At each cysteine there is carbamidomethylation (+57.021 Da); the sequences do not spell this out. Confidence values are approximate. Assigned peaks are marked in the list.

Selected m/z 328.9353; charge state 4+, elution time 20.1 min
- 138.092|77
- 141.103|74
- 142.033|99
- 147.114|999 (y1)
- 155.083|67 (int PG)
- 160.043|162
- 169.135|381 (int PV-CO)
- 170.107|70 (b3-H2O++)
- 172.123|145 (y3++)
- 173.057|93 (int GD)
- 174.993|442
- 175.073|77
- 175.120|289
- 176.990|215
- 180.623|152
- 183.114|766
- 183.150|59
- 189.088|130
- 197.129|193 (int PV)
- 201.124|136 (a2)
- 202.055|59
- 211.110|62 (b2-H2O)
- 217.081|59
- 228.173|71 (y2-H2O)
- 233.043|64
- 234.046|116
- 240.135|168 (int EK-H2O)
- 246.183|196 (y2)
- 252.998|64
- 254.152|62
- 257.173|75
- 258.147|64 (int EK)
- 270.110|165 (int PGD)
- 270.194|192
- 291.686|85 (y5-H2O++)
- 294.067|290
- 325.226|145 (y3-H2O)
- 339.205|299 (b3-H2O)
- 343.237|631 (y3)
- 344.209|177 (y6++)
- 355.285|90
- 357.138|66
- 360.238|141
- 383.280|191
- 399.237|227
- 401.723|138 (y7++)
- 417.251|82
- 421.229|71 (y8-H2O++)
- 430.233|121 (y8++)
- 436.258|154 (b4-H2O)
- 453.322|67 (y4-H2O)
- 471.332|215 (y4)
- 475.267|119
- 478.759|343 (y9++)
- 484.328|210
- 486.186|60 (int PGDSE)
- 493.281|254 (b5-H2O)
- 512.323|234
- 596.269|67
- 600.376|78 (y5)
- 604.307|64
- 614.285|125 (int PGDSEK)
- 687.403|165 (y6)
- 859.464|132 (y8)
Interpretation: EVKPGDSEKPVK
Confidence in the match: 0.99
Molecular formula: C57H97N15O20
Monoisotopic mass: 1311.7034 Da
Bonds covered: 9 of 11
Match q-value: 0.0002

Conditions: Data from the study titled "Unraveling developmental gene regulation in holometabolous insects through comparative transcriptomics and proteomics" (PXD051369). Material from Bombyx mori was analysed. Experimental condition: material: whole animal; time: egg, freshly laid (white); stage: egg. The protease here was trypsin. Acquired on Orbitrap Exploris 480 with HCD.